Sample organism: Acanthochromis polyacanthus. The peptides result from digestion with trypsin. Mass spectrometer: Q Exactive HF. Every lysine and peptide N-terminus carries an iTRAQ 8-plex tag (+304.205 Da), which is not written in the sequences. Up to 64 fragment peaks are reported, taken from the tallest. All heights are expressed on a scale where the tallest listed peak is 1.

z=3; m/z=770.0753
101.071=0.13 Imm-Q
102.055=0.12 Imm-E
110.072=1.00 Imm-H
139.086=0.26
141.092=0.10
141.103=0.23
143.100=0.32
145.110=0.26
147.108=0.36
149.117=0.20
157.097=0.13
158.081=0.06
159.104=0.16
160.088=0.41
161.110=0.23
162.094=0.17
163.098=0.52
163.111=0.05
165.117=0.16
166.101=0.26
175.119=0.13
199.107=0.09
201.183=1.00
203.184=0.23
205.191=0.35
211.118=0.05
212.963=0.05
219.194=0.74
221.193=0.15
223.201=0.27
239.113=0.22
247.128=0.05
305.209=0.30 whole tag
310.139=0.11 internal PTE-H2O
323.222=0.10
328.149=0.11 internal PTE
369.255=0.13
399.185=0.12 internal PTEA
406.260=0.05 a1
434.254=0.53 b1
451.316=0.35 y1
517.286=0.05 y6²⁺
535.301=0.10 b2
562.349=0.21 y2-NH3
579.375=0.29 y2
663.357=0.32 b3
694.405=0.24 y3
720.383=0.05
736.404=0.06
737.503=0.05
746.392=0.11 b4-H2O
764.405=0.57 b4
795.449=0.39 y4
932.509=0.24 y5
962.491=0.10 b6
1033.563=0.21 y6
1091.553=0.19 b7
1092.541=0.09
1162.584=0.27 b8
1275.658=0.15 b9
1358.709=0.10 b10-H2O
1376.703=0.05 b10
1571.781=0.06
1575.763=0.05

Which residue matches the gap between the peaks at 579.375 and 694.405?
The step is 115.030; aspartate (D) has residue mass 115.027 and matches it.

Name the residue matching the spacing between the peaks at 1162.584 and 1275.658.
The gap is 113.074, which matches leucine or isoleucine (L/I), residue mass 113.084.

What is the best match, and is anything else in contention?
1. ETQTPTEALTHTDQK - very high, 99%

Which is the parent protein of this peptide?
Dynein, cytoplasmic 1, intermediate chain 2b (A0A3Q1F6V1), residues 156 to 170; the same sequence is also encoded elsewhere (other genes: 1).

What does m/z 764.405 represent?
For m/z 764.405, the assignment is b4: the first 4 residues (ETQT), charge 1+.

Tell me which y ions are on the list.
y1, y2, y3, y4, y5 and y6.

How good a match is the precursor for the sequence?
The error is -5.5 ppm, given a calculated m/z of 770.0795.